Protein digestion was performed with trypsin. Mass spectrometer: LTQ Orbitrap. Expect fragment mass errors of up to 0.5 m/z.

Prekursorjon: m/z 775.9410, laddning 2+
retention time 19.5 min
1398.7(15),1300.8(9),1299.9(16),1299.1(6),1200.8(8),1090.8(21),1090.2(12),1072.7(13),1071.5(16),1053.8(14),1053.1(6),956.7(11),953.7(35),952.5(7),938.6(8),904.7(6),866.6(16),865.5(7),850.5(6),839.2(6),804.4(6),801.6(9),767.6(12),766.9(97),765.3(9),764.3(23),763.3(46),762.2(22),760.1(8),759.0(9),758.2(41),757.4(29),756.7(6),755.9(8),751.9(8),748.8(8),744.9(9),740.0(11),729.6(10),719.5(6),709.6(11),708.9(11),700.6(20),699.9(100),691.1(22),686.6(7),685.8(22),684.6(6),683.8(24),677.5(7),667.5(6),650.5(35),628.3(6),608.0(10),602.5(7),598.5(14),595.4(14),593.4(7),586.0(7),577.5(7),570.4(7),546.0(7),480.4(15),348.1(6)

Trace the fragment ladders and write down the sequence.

A neutral mass of 1549.867 Da follows from the precursor at m/z 775.9410 with charge 2+.

y ions: C-terminus first, starting mass water plus a proton (19.018):
y(n) 480.4: +461.4 = residues not identified by this step
y(n) 595.4: +115.0 = D
y(n) 729.6: +134.2 = residues not identified by this step
y(n) 866.6: +137.0 = H
y(n) 953.7: +87.1 = S
y(n) 1090.8: +137.1 = H
Final y -> MH+: 460.1 = residues not identified by this step

With a proton (1.007) as the starting point, the b ladder from the N-terminus reads:
b(n) 348.1: +347.1 = residues not identified by this step
b(n) 598.5: +250.4 = tentatively H + L/I, or S + Y, order unknown
b(n) 956.7: +358.2 = residues not identified by this step
b(n) 1071.5: +114.8 = D
b(n) 1200.8: +129.3 = E
b(n) 1299.9: +99.1 = V
b(n) 1398.7: +98.8 = V
From the final b ion to the whole peptide (MH+ minus water): 134.2 = residues not identified by this step

From b 348.1, y 1090.8 and the neutral mass: 113.0 = L/I

So far the sequence reads <gap 347.1>LHSH<gap 134.2>DEVV<gap 134.2>, with masses in place of the unread parts. L stands for leucine or isoleucine, which have the same mass.

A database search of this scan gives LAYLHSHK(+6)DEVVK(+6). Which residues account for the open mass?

Gap 347.1 -> LAY (347.185)
Gap 134.2 -> K(+6) (134.115)
Gap 134.2 -> K(+6) (134.115)
Whole peptide: calculated 1549.866 Da, measured 1549.867.

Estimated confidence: 99%
Ions assigned: 699.9 (b12++) | 766.9 (precursor-H2O++) | 650.5 (b11++) | 953.7 (y8) | 1090.8 (y9) | 1299.9 (b11) | 866.6 (y7) | 1071.5 (b9) | 1398.7 (b12) | 480.4 (y4) | 598.5 (b5) | 595.4 (y5) | 1053.8 (b9-H2O) | 1072.7 (b9 isotope) | 956.7 (b8) | 729.6 (y6) | 1300.8 (b11 isotope) | 938.6 (b8-H2O) | 1200.8 (b10) | 546.0 (y9++) | 570.4 (a5) | 577.5 (y5-H2O) | 602.5 (y10++) | 593.4 (y10-H2O++) | 667.5 (b6-H2O) | 348.1 (b3) | 804.4 (b7-H2O) | 719.5 (y12++)